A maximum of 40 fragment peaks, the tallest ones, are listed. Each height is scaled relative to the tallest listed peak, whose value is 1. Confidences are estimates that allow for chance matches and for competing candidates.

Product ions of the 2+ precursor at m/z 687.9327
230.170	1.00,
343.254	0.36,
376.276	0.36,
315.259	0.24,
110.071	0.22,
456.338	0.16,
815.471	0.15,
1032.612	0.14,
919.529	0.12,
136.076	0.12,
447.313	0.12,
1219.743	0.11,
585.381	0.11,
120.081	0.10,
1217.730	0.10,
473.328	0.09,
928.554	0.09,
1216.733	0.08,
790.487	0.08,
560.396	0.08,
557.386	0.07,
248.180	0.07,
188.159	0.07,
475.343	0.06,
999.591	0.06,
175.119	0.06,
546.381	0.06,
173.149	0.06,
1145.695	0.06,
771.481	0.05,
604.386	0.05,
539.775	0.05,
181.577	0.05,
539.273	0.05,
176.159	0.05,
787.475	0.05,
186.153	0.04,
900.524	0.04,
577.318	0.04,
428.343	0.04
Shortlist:
1. (+229.16)-ILTVDEVK(+229.16): 0.95
Mods: a TMT 6/10/11-plex tag on the N-terminus and a TMT 6/10/11-plex tag on K8; Calculated monoisotopic mass: 1373.8536 Da; Intensity explained: 56%; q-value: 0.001; Protein match: UDP-glucose:glycoprotein glucosyltransferase 1 (Uggt2, E9Q4X2); Protein's organism: Mus musculus; Precursor neutral mass: 1373.851 Da
Interpreted peaks:
y_1	376.276
y_2	475.343
y_3	604.386
y_6	919.529
y_7	1032.612
b_1	343.254
b_2	456.338
b_3	557.386
b_5	771.481
b_6	900.524
b_7	999.591
a_1	315.259
a_2	428.343
cleaved tag	230.170
Probable second peptide in the scan: (+229.16)-LIETELAK(+229.16), 2+, precursor 687.93. Ions: y_2 447.313, y_3 560.396, b_3 585.381, y_5 790.487, b_5 815.471, b_6 928.554

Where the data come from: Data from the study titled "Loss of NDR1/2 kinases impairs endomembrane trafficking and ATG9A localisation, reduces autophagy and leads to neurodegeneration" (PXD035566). Sampled organism(s): Mus musculus. Conditions of this sample: strain: C57BL/6J background; material: hippocampus; time: postnatal day 20; extract: total proteome (phospho-enrichment flow-through), high-pH reversed-phase fraction; tmt mix: 5 control and 5 Ndr1/2 double knockout hippocampi; fraction: high-pH fraction 4. Digestion was done with trypsin. Fragment spectra were generated by HCD and measured on Orbitrap Eclipse.